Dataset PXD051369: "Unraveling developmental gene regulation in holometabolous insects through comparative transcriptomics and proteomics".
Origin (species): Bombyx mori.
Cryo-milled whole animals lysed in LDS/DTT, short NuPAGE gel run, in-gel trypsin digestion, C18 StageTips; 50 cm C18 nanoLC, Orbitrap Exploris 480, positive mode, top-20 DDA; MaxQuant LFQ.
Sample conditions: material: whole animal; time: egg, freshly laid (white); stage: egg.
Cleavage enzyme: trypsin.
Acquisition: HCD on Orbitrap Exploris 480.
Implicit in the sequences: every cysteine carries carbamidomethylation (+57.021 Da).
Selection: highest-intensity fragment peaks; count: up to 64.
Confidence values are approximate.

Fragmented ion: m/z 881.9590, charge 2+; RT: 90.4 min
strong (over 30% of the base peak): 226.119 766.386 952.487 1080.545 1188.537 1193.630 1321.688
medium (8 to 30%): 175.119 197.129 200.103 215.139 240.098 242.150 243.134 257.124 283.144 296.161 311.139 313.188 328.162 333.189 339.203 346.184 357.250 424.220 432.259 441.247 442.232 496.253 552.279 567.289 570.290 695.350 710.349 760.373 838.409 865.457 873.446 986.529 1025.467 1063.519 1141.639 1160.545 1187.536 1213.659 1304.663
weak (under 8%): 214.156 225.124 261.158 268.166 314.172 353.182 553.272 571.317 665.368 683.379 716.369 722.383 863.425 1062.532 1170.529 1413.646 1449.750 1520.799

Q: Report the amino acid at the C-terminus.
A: Arginine (R).

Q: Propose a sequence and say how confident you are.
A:
1. ELAQQIQSVAQAYSAR 0.99

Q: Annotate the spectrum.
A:
  175.12 y1
  200.10 AQ internal
  214.16 QI-CO internal
  215.14 a2
  225.12 b2-H2O
  242.15 QI internal
  243.13 b2
  257.12 QQ internal
  296.16 b3-H2O
  313.19 LAQ internal
  314.17 b3
  328.16 AQQ internal
  333.19 y3
  424.22 b4-H2O
  441.25 LAQQ internal
  442.23 b4
  496.25 y4
  552.28 b5-H2O
  567.29 y5
  570.29 b5
  665.37 b6-H2O
  683.38 b6
  695.35 y6
  716.37 y13-H2O++
  766.39 y7
  865.46 y8
  873.45 parent-NH3++
  952.49 y9
  1062.53 y10-H2O
  1063.52 y10-NH3
  1080.55 y10
  1193.63 y11
  1304.66 y12-NH3
  1321.69 y12
  1449.75 y13
  1520.80 y14

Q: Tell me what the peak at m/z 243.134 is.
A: The identity of the m/z 243.134 peak is b2: the first 2 residues (EL), charge 1+.